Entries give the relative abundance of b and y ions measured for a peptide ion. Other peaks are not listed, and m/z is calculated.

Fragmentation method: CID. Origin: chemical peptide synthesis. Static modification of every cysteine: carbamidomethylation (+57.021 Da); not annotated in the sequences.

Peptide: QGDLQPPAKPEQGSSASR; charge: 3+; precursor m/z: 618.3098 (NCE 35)
175.12;0.01 = y_1
186.09;0.01 = b_2
254.13;0.01 = y_5++
262.15;0.01 = y_2
301.11;0.01 = b_3
333.19;0.01 = y_3
346.67;0.01 = y_7++
411.19;0.01 = y_8++
414.20;0.02 = b_4
420.22;0.01 = y_4
459.72;0.05 = y_9++
507.25;0.02 = y_5
542.26;0.04 = b_5
559.28;0.01 = y_11++
564.27;0.02 = y_6
581.30;0.01 = b_11++
607.81;0.02 = y_12++
639.31;0.01 = b_6
645.33;0.01 = b_12++
656.34;1.00 = y_13++
673.84;0.01 = b_13++
692.33;0.02 = y_7
717.35;0.01 = b_14++
720.37;0.03 = y_14++
736.36;0.01 = b_7
776.91;0.04 = y_15++
796.39;0.01 = b_16++
807.40;0.01 = b_8
821.37;0.01 = y_8
834.42;0.04 = y_16++
839.91;0.01 = b_17++
862.93;0.02 = y_17++
918.43;0.06 = y_9
935.49;0.01 = b_9
1032.55;0.01 = b_10
1046.52;0.01 = y_10
1117.56;0.01 = y_11
1161.59;0.01 = b_11
1214.61;0.01 = y_12
1289.65;0.01 = b_12
1311.67;0.01 = y_13

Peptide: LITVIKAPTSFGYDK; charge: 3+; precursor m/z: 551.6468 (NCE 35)
213.11;0.01 = y_3++
227.18;0.06 = b_2
262.14;0.01 = y_2
315.15;0.01 = y_5++
328.22;0.01 = b_3
334.74;0.01 = b_6++
358.67;0.01 = y_6++
370.26;0.01 = b_7++
409.19;0.02 = y_7++
418.78;0.01 = b_8++
425.20;0.01 = y_3
427.29;0.01 = b_4
457.72;0.02 = y_8++
469.31;0.01 = b_9++
482.22;0.01 = y_4
493.23;0.01 = y_9++
512.82;0.01 = b_10++
557.28;0.01 = y_10++
586.36;0.01 = b_11++
613.82;0.07 = y_11++
629.29;0.01 = y_5
663.36;0.07 = y_12++
668.47;0.01 = b_6
713.88;1.00 = y_13++
716.33;0.02 = y_6
739.51;0.01 = b_7
753.91;0.01 = b_14++
770.42;0.01 = y_14++
817.37;0.01 = y_7
836.56;0.01 = b_8
914.43;0.01 = y_8
937.61;0.01 = b_9
985.46;0.01 = y_9
1024.64;0.01 = b_10
1113.56;0.01 = y_10
1171.71;0.01 = b_11
1228.73;0.01 = b_12
1325.71;0.01 = y_12

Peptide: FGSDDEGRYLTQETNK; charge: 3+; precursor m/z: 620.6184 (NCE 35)
205.10;0.07 = b_2
246.13;0.01 = y_4++
261.16;0.01 = y_2
292.13;0.03 = b_3
310.16;0.01 = y_5++
360.68;0.02 = y_6++
362.20;0.03 = y_3
407.16;0.04 = b_4
417.22;0.01 = y_7++
432.68;0.01 = b_8++
491.25;0.06 = y_4
498.75;0.01 = y_8++
514.21;0.02 = b_9++
522.18;0.05 = b_5
570.75;0.09 = b_10++
576.80;0.02 = y_9++
605.31;0.24 = y_10++
619.30;0.01 = y_5
651.23;0.01 = b_6
669.84;0.28 = y_11++
685.30;0.02 = b_12++
708.25;0.01 = b_7
720.35;0.24 = y_6
727.35;0.30 = y_12++
749.83;0.02 = b_13++
784.86;0.26 = y_13++
800.35;0.01 = b_14++
828.38;1.00 = y_14++
833.44;0.03 = y_7
856.89;0.78 = y_15++
857.37;0.78 = b_15++
864.35;0.01 = b_8
996.50;0.01 = y_8
1027.41;0.01 = b_9
1140.50;0.01 = b_10
1209.62;0.01 = y_10
1241.54;0.01 = b_11
1369.60;0.01 = b_12
1453.69;0.01 = y_12
1568.72;0.01 = y_13

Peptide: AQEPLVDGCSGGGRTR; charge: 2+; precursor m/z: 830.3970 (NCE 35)
276.17;0.02 = y_2
329.15;0.02 = b_3
426.20;0.04 = b_4
432.27;0.01 = y_3
454.21;0.31 = y_9++
489.29;0.02 = y_4
511.73;0.05 = y_10++
539.28;0.03 = b_5
546.31;0.01 = y_5
561.26;0.03 = y_11++
603.33;0.03 = y_6
617.80;0.01 = y_12++
638.35;0.07 = b_6
666.33;0.68 = y_13++
690.36;0.02 = y_7
692.82;0.01 = b_14++
730.85;0.09 = y_14++
743.34;0.02 = b_15++
753.38;0.18 = b_7
794.88;0.09 = y_15++
907.42;1.00 = y_9
1022.44;0.03 = y_10
1057.46;0.03 = b_10
1121.51;0.01 = y_11
1331.65;0.01 = y_13
1384.63;0.01 = b_14
1460.69;0.01 = y_14
1485.68;0.02 = b_15

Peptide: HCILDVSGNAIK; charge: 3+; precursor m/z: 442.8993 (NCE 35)
147.11;0.03 = y_1
206.09;0.01 = b_3++
223.14;0.01 = y_4++
251.65;0.01 = y_5++
260.20;0.03 = y_2
262.64;0.12 = b_4++
295.17;0.26 = y_6++
298.10;0.01 = b_2
320.15;0.10 = b_5++
331.23;0.02 = y_3
344.70;0.26 = y_7++
369.68;0.63 = b_6++
402.22;0.10 = y_8++
411.18;0.17 = b_3
413.20;0.56 = b_7++
458.76;0.01 = y_9++
502.30;0.64 = y_5
515.30;0.01 = y_10++
524.26;0.14 = b_4
534.25;0.12 = b_10++
589.33;1.00 = y_6
590.79;0.38 = b_11++
639.29;0.69 = b_5
688.40;0.09 = y_7
738.36;0.27 = b_6
803.43;0.11 = y_8
882.41;0.01 = b_8
916.51;0.01 = y_9
1067.49;0.02 = b_10

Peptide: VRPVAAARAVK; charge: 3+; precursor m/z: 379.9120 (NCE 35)
123.59;0.01 = y_2++
128.59;0.01 = b_2++
147.11;0.04 = y_1
159.11;0.01 = y_3++
237.16;0.01 = y_4++
246.18;0.01 = y_2
256.18;0.04 = b_2
262.17;0.03 = b_5++
272.68;0.01 = y_5++
297.69;0.02 = b_6++
308.20;0.04 = y_6++
317.22;0.01 = y_3
333.21;0.01 = b_7++
353.23;0.01 = b_3
393.25;0.01 = y_8++
411.26;0.09 = b_8++
452.30;0.08 = b_4
473.32;0.02 = y_4
496.31;1.00 = b_10++
519.83;0.01 = y_10++
523.34;0.09 = b_5
544.36;0.06 = y_5
594.37;0.02 = b_6
615.39;0.05 = y_6
665.41;0.01 = b_7
686.43;0.03 = y_7
785.50;0.01 = y_8
821.51;0.01 = b_8
882.55;0.01 = y_9
892.55;0.01 = b_9

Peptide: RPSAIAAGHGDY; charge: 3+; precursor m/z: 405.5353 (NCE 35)
171.10;0.05 = b_3++
182.08;0.36 = y_1
206.62;0.01 = b_4++
246.10;0.01 = y_4++
254.16;0.04 = b_2
263.16;0.19 = b_5++
274.61;0.01 = y_5++
297.11;0.02 = y_2
298.68;1.00 = b_6++
310.13;0.33 = y_6++
334.20;0.85 = b_7++
341.19;0.02 = b_3
345.65;0.75 = y_7++
354.13;0.02 = y_3
362.71;0.02 = b_8++
412.23;0.31 = b_4
431.24;0.56 = b_9++
459.75;0.02 = b_10++
481.22;0.09 = y_10++
491.19;0.01 = y_4
517.26;0.89 = b_11++
525.31;0.42 = b_5
548.21;0.52 = y_5
596.35;0.21 = b_6
619.25;0.45 = y_6
667.39;0.01 = b_7
690.28;0.27 = y_7
724.41;0.01 = b_8
803.37;0.01 = y_8
861.47;0.04 = b_9

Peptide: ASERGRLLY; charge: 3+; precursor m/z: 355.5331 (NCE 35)
159.08;0.06 = b_2
182.08;0.21 = y_1
222.61;0.01 = b_4++
282.68;0.01 = y_4++
295.17;0.03 = y_2
311.19;0.01 = y_5++
329.17;0.01 = b_6++
385.72;0.04 = b_7++
389.24;0.02 = y_6++
408.25;0.01 = y_3
442.26;0.80 = b_8++
444.22;0.01 = b_4
453.76;0.47 = y_7++
497.28;1.00 = y_8++
564.35;0.01 = y_4
621.37;0.01 = y_5

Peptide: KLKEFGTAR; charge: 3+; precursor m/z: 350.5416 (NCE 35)
123.58;0.01 = y_2++
174.11;0.01 = y_3++
175.12;0.08 = y_1
202.62;0.01 = y_4++
242.19;0.13 = b_2
246.16;0.10 = y_2
250.17;0.02 = b_4++
276.15;0.07 = y_5++
323.70;0.08 = b_5++
347.20;0.04 = y_3
352.21;0.01 = b_6++
370.28;0.03 = b_3
402.73;0.02 = b_7++
404.23;0.50 = y_4
404.72;0.33 = y_7++
461.26;1.00 = y_8++
499.32;0.01 = b_4
551.29;0.07 = y_5
646.39;0.01 = b_5
680.34;0.09 = y_6
703.41;0.01 = b_6
808.43;0.01 = y_7

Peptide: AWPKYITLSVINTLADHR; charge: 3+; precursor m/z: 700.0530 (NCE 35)
214.11;0.01 = y_3++
242.14;0.06 = b_4++
258.12;0.13 = b_2
306.17;0.03 = y_5++
312.18;0.24 = y_2
355.18;0.05 = b_3
356.69;0.09 = y_6++
380.21;0.02 = b_6++
413.71;0.10 = y_7++
427.20;0.13 = y_3
470.25;0.08 = y_8++
483.27;0.10 = b_4
487.28;0.11 = b_8++
498.24;0.28 = y_4
563.30;0.11 = y_10++
580.33;0.11 = b_10++
611.33;0.37 = y_5
619.85;0.31 = y_11++
636.87;0.38 = b_11++
646.33;0.28 = b_5
670.37;0.49 = y_12++
693.89;0.12 = b_12++
712.37;0.24 = y_6
726.91;0.25 = y_13++
744.42;0.23 = b_13++
759.42;0.19 = b_6
808.44;0.65 = y_14++
826.42;0.42 = y_7
836.48;0.15 = b_15++
860.47;0.18 = b_7
872.49;0.22 = y_15++
893.99;0.18 = b_16++
921.02;1.00 = y_16++
939.50;0.28 = y_8
962.52;0.45 = b_17++
973.55;0.15 = b_8
1014.06;0.02 = y_17++
1038.57;0.06 = y_9
1060.58;0.08 = b_9
1125.60;0.05 = y_10
1159.65;0.10 = b_10
1238.69;0.02 = y_11
1272.74;0.04 = b_11
1386.78;0.01 = b_12
1487.83;0.01 = b_13
1600.91;0.01 = b_14
1615.88;0.01 = y_14

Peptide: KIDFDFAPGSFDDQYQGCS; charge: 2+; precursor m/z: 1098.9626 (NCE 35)
323.10;0.01 = y_3
357.21;0.01 = b_3
451.16;0.01 = y_4
496.25;0.01 = b_9++
504.28;0.02 = b_4
539.76;0.01 = b_10++
613.30;0.01 = b_11++
614.22;0.02 = y_5
619.31;0.04 = b_5
728.33;0.01 = b_13++
742.28;0.02 = y_6
766.38;0.09 = b_6
792.35;0.01 = b_14++
837.41;0.69 = b_7
857.31;0.02 = y_7
873.89;0.01 = b_15++
934.47;0.01 = b_8
937.92;0.05 = b_16++
966.43;0.02 = b_17++
972.34;0.03 = y_8
991.49;0.03 = b_9
1046.44;0.08 = b_18++
1078.52;0.05 = b_10
1119.40;0.02 = y_9
1206.44;0.02 = y_10
1225.59;0.06 = b_11
1263.46;0.02 = y_11
1340.62;0.04 = b_12
1360.51;1.00 = y_12
1431.55;0.16 = y_13
1455.64;0.04 = b_13
1578.62;0.03 = y_14
1583.70;0.04 = b_14
1693.64;0.01 = y_15
1746.76;0.05 = b_15
1840.71;0.01 = y_16
1874.82;0.03 = b_16
1931.84;0.01 = b_17
1955.74;0.01 = y_17

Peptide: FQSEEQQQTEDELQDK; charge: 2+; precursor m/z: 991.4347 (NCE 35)
363.17;0.08 = b_3
390.20;0.22 = y_3
489.22;0.02 = y_8++
492.21;0.14 = b_4
503.28;0.45 = y_4
617.28;0.02 = y_10++
621.25;0.15 = b_5
632.33;0.64 = y_5
681.31;0.05 = y_11++
745.83;0.06 = y_12++
747.35;0.94 = y_6
749.31;0.29 = b_6
810.36;0.04 = y_13++
853.87;0.76 = y_14++
876.39;0.76 = y_7
877.37;0.56 = b_7
917.90;0.14 = y_15++
977.44;0.88 = y_8
1005.43;0.33 = b_8
1105.50;0.97 = y_9
1106.47;0.53 = b_9
1233.56;1.00 = y_10
1235.52;0.37 = b_10
1350.54;0.54 = b_11
1361.62;0.69 = y_11
1479.59;0.34 = b_12
1490.66;0.64 = y_12
1592.67;0.19 = b_13
1619.70;0.23 = y_13
1706.74;0.68 = y_14
1720.73;0.19 = b_14
1835.76;0.19 = b_15

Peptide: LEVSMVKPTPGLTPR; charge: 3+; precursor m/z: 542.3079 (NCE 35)
175.12;0.02 = y_1
187.11;0.01 = y_3++
243.13;0.20 = b_2
272.17;0.02 = y_5++
272.17;0.02 = y_2
320.69;0.13 = y_6++
342.20;0.07 = b_3
371.22;0.01 = y_7++
373.22;0.03 = y_3
394.22;0.02 = b_7++
419.74;0.04 = y_8++
429.23;0.06 = b_4
483.79;0.10 = y_9++
486.30;0.03 = y_4
493.27;0.02 = b_9++
533.32;0.23 = y_10++
541.80;0.01 = b_10++
543.32;0.01 = y_5
560.27;0.04 = b_5
570.31;0.01 = b_11++
598.84;0.11 = y_11++
626.85;0.02 = b_12++
640.38;0.04 = y_6
642.36;0.31 = y_12++
659.34;0.05 = b_6
677.38;0.01 = b_13++
691.89;1.00 = y_13++
725.90;0.05 = b_14++
741.43;0.02 = y_7
756.42;0.07 = y_14++
787.44;0.01 = b_7
838.48;0.03 = y_8
884.49;0.01 = b_8
966.57;0.01 = y_9
985.54;0.04 = b_9
1065.64;0.01 = y_10
1082.59;0.01 = b_10
1139.61;0.01 = b_11
1252.70;0.01 = b_12
1382.78;0.01 = y_13